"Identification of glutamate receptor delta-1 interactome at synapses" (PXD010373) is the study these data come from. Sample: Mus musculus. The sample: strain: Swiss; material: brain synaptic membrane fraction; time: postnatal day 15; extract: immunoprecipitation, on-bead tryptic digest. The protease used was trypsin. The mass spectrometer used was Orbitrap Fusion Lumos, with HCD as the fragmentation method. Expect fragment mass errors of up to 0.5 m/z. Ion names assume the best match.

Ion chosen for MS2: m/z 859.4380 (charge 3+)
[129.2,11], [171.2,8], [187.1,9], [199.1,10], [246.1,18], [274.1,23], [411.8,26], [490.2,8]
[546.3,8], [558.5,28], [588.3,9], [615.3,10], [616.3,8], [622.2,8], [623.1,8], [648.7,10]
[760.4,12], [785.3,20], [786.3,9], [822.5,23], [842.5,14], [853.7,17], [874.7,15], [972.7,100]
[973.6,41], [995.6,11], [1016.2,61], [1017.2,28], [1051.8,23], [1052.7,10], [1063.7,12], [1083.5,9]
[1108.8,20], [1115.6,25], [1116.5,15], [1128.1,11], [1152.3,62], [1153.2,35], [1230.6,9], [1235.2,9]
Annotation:
| m/z | ion |
|---|---|
| 822.5 | y8 |
| 411.8 | y8(2+) |
| 1115.6 | y11 |
| 622.2 | y12(2+) |
| 760.4 | y14(2+) |
| 874.7 | y17(2+) |
| 972.7 | y19(2+) |
| 1016.2 | y20(2+) |
| 1051.8 | y21(2+) |
| 1108.8 | y22(2+) |
| 1152.3 | y23(2+) |
| 274.1 | b2 |
| 546.3 | b5 |
| 615.3 | b6-H2O |
| 246.1 | a2 |
| 558.5 | y11(2+) or y16-H2O(3+) |
| 853.7 | parent-H2O(3+) |
| 1116.5 | y11 iso1 |
Call: SWSNASPVGNGYIKPPVPPASGTHR
Reliability: very likely
Chemical formula: C115H174N34O34; Calculated monoisotopic mass: 2575.2932 Da; Precursor error: -0.4 ppm; Matched intensity: 62%; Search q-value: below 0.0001; Protein's organism: Mus musculus; Order taken from the database: S1-W2, P7-V8, G9-G11, Y12-I13, P15-V17, P18-R25